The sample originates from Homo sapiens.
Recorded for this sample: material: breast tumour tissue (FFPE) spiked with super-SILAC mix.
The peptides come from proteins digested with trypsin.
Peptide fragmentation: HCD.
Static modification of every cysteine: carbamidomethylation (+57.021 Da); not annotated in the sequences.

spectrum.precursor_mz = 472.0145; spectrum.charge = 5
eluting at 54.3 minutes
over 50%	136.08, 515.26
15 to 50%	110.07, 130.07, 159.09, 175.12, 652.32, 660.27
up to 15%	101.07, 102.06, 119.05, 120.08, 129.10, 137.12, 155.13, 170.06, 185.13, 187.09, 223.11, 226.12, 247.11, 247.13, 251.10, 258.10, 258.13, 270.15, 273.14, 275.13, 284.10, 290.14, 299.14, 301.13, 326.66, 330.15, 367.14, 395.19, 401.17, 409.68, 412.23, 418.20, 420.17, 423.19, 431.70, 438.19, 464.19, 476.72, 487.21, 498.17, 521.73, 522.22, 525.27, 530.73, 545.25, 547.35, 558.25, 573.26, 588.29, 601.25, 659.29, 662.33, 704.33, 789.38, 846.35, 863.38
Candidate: QYNRDWQSYYYHHPQDR
P(correct): 99%
PTMs: none | Elemental formula: C106H138N32O31 | Calculated monoisotopic mass: 2355.0206 Da | Error: +6.6 ppm | Share of listed intensity explained: 71% | Backbone bonds with an ion: 9 of 16 | From protein: Heterogeneous nuclear ribonucleoprotein U-like protein 2 (HNRNPUL2, Q1KMD3) | Neutral mass: 2355.036 Da | Order not shown by the fragments: Q1-W6, Q7-Y9
Fragment annotation:
101.07  a1+
110.07  immonium H
136.08  immonium Y
159.09  immonium W
175.12  y1+
223.11  int. SY-CO
226.12  int. PQ
247.13  int. HH-CO
251.10  int. SY
258.13  y4++
273.14  int. YH-CO
275.13  int. HH
290.14  y2+
301.13  int. YH
326.66  y5++
330.15  b5-H2O++
395.19  y6++
418.20  y3+
423.19  b6-H2O++
438.19  int. YHH
464.19  int. YYH
476.72  y7++
487.21  b7-H2O++
515.26  y4+
530.73  b8-H2O++
545.25  b4-NH3+
558.25  y8++
601.25  int. YYHH
652.32  y5+
659.29  b5-H2O+
660.27  b5-NH3+
789.38  y6+
846.35  b6-NH3+
863.38  b6+